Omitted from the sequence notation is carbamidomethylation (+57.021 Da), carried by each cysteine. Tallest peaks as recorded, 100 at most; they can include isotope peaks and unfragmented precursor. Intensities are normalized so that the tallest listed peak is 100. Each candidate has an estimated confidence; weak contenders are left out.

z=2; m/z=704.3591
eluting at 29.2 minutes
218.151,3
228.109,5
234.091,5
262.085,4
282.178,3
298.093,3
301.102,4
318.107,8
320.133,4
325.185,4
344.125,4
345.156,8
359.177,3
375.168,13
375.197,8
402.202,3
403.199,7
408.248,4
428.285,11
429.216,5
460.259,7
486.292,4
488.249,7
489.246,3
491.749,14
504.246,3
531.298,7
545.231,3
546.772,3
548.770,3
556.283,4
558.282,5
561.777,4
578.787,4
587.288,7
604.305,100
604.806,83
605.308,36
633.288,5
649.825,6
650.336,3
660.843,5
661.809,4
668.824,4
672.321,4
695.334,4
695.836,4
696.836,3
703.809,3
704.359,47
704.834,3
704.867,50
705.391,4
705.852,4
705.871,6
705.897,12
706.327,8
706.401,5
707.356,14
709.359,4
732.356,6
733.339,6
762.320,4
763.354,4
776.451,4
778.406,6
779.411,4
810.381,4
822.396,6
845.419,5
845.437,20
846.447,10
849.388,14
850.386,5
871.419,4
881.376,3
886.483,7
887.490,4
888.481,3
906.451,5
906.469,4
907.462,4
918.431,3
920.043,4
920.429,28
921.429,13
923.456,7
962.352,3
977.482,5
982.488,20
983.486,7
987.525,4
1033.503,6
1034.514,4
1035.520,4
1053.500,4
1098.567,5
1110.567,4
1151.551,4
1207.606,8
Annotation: y3 +AER (375.20), y4 +E (504.25), y5 +E (633.29), y6 +V (732.36), y7 +L (845.44), y8 +H (982.49), y8^2 (491.75), y9 +Q (1110.57), y10 +P (1207.61), y10^2 (604.31), y11^2 +I (660.84), y9-H2O^2 (546.77), b8-H2O (886.48), p^2 (704.36), y10^2 iso1 (604.81), y10^2 iso2 (605.31), y7 iso1 (846.45), b8-H2O iso1 (887.49), y8 iso1 (983.49)
Ranked matches:
* SIPQHLVEEAER (prob. 99%)
Elemental formula: C60H98N18O21 | Precursor mass error: -8.3 ppm | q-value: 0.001 | From protein: Suppressor of tumorigenicity 14 protein (ST14, Q9Y5Y6) | Residues: 160-171 | Species: Homo sapiens | Precursor neutral mass: 1406.704 Da | Peptide ends: one end was not made by the enzyme | Order not shown by the fragments: A10-R12

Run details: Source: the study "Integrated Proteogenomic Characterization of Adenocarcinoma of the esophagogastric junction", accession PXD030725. Derived from Homo sapiens. Conditions of this sample: material: esophagogastric junction tissue. Proteins were proteolysed with trypsin. For these measurements the instrument was autoflex.